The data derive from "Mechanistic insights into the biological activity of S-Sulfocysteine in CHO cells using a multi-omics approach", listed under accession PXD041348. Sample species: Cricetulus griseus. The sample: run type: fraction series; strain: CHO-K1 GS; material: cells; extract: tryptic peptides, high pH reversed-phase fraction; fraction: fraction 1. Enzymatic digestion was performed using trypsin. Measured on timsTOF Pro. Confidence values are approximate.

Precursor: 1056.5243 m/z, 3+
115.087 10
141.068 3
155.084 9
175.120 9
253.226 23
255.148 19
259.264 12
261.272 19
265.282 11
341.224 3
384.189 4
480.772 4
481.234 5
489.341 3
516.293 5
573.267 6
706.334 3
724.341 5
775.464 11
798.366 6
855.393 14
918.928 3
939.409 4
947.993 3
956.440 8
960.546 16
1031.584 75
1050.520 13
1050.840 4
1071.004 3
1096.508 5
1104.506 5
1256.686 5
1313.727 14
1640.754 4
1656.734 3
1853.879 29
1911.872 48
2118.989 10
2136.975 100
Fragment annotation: y1 at 175.120; y5 at 573.267; y7 at 798.366; y8 at 855.393; y9 at 956.440; y16 at 1656.734; y19 at 1911.872; y21 at 2136.975; y22^2 at 1104.506; b2 at 489.341; b5 at 775.464; b7 at 960.546; b8 at 1031.584; b10 at 1256.686; b11 at 1313.727; y2-17 at 255.148; y3-17 at 384.189; y9-17 at 939.409; y18-18^2 at 918.928; y21-18 at 2118.989; prec-18^3 at 1050.520; prec-17^3 at 1050.840
Proposed peptide: [+304.2071]-LAGTQGQAPQGPTQDGGTLETGPQGDEPR (0.90)
Molecular formula: C125[13C]7H212N38[15N]2O50 | Calculated mass: 3166.5452 Da | Precursor error: +1.9 ppm | Bonds covered: 12 of 28